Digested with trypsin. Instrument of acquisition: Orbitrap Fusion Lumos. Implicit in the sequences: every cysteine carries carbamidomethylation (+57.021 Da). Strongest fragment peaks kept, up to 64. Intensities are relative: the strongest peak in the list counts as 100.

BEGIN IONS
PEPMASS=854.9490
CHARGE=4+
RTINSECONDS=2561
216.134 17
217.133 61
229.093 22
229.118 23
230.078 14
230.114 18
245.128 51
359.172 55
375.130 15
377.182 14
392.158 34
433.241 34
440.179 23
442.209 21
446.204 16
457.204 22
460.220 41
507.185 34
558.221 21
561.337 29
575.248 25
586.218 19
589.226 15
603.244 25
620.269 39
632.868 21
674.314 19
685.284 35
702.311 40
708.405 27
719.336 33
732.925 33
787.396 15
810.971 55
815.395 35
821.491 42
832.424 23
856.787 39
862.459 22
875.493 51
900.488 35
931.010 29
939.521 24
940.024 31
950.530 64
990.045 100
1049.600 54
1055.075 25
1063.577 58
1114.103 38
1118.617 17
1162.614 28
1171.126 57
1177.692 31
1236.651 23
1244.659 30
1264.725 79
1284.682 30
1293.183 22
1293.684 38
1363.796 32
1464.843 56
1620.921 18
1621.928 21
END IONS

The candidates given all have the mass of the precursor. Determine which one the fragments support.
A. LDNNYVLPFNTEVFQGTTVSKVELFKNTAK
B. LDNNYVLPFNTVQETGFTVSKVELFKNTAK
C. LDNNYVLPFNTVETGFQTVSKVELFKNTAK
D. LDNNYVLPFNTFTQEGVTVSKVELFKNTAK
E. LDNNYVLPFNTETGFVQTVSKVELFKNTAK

Selected: D, LDNNYVLPFNTFTQEGVTVSKVELFKNTAK. b and y ions matched in the spectrum: 23 for A, 23 for B, 23 for C, 28 for D and 23 for E.

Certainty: confident
Explained peaks: 990.045: y18++, 1264.725: y11, 950.530: y8, 217.133: int(PF-CO), 1063.577: y19++, 1171.126: y21++, 1464.843: y13, 810.971: y15++, 359.172: int(PFN), 1049.600: y9, 245.128: int(PF), 875.493: y16++, 821.491: y7, 460.220: int(PFNT), 702.311: b6-NH3, 620.269: b5, 1114.103: y20++, 1293.684: y23++ M+1, 815.395: b7-NH3, 392.158: int(NNY), 507.185: int(DNNY), 433.241: y4, 719.336: b6, 732.925: y13++, 1363.796: y12, 940.024: y17++ M+1, 1177.692: y10, 1244.659: y22++, 1284.682: y23-NH3++, 931.010: y17-NH3++, 561.337: y5, 1162.614: y21-NH3++, 708.405: y6, 603.244: b5-NH3, 1055.075: y19-NH3++, 939.521: y17++, 440.179: b4-NH3, 832.424: b7, 229.118: b2, 862.459: y23+++, 457.204: b4, 229.093: int(NN), 1293.183: y23++, 1621.928: y15 M+1, 632.868: y11++, 1620.921: y15, 230.114: int(TQ), 216.134: int(SK), 230.078: int(DN), 377.182: int(NYV)